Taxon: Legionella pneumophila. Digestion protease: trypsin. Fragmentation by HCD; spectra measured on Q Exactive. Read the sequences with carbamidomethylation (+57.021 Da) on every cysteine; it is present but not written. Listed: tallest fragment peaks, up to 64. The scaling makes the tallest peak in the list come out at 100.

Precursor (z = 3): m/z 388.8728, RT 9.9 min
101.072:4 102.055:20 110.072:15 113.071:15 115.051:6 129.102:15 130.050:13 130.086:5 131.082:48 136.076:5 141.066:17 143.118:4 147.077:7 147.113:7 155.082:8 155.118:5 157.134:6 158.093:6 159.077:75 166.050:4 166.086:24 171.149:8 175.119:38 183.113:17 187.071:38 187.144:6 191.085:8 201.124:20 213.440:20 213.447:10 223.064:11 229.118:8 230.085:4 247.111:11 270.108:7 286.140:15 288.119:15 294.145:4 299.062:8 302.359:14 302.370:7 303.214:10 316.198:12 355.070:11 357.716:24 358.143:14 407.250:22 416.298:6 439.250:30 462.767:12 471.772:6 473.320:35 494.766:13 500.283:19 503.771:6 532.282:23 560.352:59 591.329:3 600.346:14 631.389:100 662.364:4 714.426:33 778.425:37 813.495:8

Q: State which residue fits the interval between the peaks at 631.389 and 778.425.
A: A residue mass of 147.035, that of methionine (M) with oxidation, matches the observed gap of 147.036.

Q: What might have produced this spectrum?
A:
  TGEVM(+15.99)ASGLKR, probability 99%

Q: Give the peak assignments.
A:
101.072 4 none
102.055 20 imm E
110.072 15 none
113.071 15 none
115.051 6 none
129.102 15 none
130.050 13 none
130.086 5 none
131.082 48 a2
136.076 5 none
141.066 17 b2-H2O
143.118 4 none
147.077 7 none
147.113 7 none
155.082 8 none
155.118 5 none
157.134 6 none
158.093 6 y1-NH3
159.077 75 b2
166.050 4 none
166.086 24 none
171.149 8 none
175.119 38 y1
183.113 17 none
187.071 38 int(GE)
187.144 6 none
191.085 8 none
201.124 20 int(EV-CO)
213.440 20 none
213.447 10 none
223.064 11 none
229.118 8 int(EV)
230.085 4 none
247.111 11 int(VM(+15.99))
270.108 7 b3-H2O
286.140 15 int(GEV)
288.119 15 b3
294.145 4 none
299.062 8 none
302.359 14 none
302.370 7 none
303.214 10 y2
316.198 12 y6^2
355.070 11 none
357.716 24 none
358.143 14 none
407.250 22 y8-CH4SO^2
416.298 6 y3
439.250 30 y8^2
462.767 12 none
471.772 6 y9-CH4SO^2
473.320 35 y4
494.766 13 y9-H2O^2
500.283 19 y10-CH4SO^2
503.771 6 y9^2
532.282 23 y10^2
560.352 59 y5
591.329 3 none
600.346 14 none
631.389 100 y6
662.364 4 none
714.426 33 y7-CH4SO
778.425 37 y7
813.495 8 y8-CH4SO

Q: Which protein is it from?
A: Succinate dehydrogenase flavoprotein subunit (sdhA, A0AAN5KTJ4), residues 477 to 487.

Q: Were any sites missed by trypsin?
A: Missed cleavage count: 1; located after K10.

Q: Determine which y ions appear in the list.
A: y1, y2, y3, y4, y5, y6, y7, y8, y9 and y10.

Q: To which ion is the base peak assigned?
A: Ion y6 is the peak at m/z 631.389: the last 6 residues (ASGLKR), charge 1+.